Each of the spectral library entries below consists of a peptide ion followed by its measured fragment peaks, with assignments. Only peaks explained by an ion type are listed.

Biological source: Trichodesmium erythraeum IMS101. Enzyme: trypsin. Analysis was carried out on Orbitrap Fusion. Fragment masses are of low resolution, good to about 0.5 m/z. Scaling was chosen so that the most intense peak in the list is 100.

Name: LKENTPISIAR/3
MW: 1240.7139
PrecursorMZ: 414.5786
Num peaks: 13
175.1 24 y1
229.2 19 y2-NH3
242.2 5 b2
246.1 15 y2
359.2 9 y3
371.2 7 b3
446.3 100 y4
559.3 23 y5
560.3 5 y5 isotope
568.3 11 b5-H2O
586.3 5 b5
656.5 15 y6
657.3 7 y6 isotope
Conf.: firm

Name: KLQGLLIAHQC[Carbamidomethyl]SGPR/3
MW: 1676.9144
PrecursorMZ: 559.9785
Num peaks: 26
175.2 22 y1
242.2 23 b2
272.1 16 y2
416.3 21 y4
421.2 43 y7(2+)
456.7 37 y8(2+)
513.2 32 y9(2+)
554.2 16 precursor-H2O(3+)
576.2 66 y5
577.2 16 y5 isotope
626.3 27 y11(2+)
654.8 26 y12(2+)
704.3 100 y6
705.3 40 y6 isotope
709.9 20 y13-H2O(2+)
766.4 19 b7 or y14-H2O(2+)
775.9 24 y14(2+)
837.5 24 b8
841.4 96 y7
842.3 50 y7 isotope
912.4 100 y8
913.4 50 y8 isotope
1025.5 44 y9
1026.5 29 y9 isotope
1138.5 28 y10
1139.6 17 y10 isotope
Conf.: firm

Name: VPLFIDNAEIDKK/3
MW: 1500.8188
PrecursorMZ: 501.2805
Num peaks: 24
129.1 77 y1-H2O
147.1 42 y1
169.1 24 a2
197.1 32 b2
258.1 26 y2-NH3
275.2 100 y2
390.2 50 y3
429.2 26 a4
457.3 30 b4
503.3 80 y4
504.3 23 y4 isotope
597.2 38 y10(2+)
614.3 38 b11(2+)
632.3 76 y5
633.4 26 y5 isotope
644.3 30 y11-H2O(2+)
685.4 27 b6
703.4 46 y6
799.4 24 b7
817.4 38 y7
932.4 58 y8
1045.5 48 y9
1192.6 37 y10
1193.5 32 y10 isotope
Conf.: firm